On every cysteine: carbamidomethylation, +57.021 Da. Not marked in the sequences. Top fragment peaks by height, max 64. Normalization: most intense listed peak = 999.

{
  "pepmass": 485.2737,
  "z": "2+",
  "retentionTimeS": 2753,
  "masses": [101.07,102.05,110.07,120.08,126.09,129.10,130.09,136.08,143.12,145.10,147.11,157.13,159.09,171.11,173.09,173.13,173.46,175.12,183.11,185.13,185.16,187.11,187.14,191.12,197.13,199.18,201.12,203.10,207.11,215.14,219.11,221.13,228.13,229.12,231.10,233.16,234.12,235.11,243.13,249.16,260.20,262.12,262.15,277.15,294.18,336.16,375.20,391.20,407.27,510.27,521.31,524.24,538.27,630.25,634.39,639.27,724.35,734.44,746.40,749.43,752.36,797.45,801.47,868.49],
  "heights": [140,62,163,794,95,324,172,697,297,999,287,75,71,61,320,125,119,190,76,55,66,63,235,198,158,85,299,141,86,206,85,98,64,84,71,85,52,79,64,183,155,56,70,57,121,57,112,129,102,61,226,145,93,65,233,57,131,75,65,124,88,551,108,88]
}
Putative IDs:
  TAYINFLK (confidence 99%)
Modifications: none; Theoretical neutral mass: 968.5331 Da; Mass error: -0.3 ppm; Matched intensity: 56%; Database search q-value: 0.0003; Observed mass: 968.533 Da
Ions assigned:
120.08 → imm(F)
129.10 → y1-H2O
130.09 → y1-NH3
136.08 → imm(Y)
145.10 → a2
147.11 → y1
173.09 → b2
207.11 → internal-AY-CO
228.13 → internal-IN
234.12 → internal-NF-CO
235.11 → internal-AY
249.16 → internal-YI-CO
260.20 → y2
262.12 → internal-NF
277.15 → internal-YI
336.16 → b3
375.20 → internal-INF
391.20 → internal-YIN
407.27 → y3
521.31 → y4
538.27 → internal-YINF
634.39 → y5
797.45 → y6
868.49 → y7

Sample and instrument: Digestion protease: trypsin. Fragmentation was carried out by HCD, with Orbitrap Fusion as the instrument.